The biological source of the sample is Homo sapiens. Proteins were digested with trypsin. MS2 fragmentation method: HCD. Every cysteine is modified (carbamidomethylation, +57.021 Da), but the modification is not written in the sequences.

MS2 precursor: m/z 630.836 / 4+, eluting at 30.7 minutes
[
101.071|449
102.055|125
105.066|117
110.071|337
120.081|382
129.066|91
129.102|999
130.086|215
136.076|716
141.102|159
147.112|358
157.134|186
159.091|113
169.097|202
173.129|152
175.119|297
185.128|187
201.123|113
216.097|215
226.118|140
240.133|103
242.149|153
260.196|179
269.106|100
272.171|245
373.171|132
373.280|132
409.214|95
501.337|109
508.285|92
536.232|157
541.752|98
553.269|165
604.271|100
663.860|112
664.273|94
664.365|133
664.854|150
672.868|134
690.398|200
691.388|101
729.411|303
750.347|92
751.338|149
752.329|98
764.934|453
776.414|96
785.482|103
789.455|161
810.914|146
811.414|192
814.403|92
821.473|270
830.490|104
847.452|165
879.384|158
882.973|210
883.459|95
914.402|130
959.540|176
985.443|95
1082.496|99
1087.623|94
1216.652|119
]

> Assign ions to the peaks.
147.112 = y1, 260.196 = y2, 373.280 = y3, 501.337 = y4, 830.490 = y7, 959.540 = y8, 1087.623 = y9, 672.868 = y11(2+), 729.411 = y12(2+), 764.934 = y13(2+), 821.473 = y14(2+), 373.171 = b3, 536.232 = b4, 879.384 = b7, 129.102 = y1-H2O, 130.086 = y1-NH3, 663.860 = y11-H2O(2+), 664.365 = y11-NH3(2+), 226.118 = b2-H2O, 101.071 = Imm-Q, 102.055 = Imm-E, 136.076 = Imm-Y

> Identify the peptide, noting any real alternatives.
DKEYQSQIALQEKESEIQLLK - secure, 99%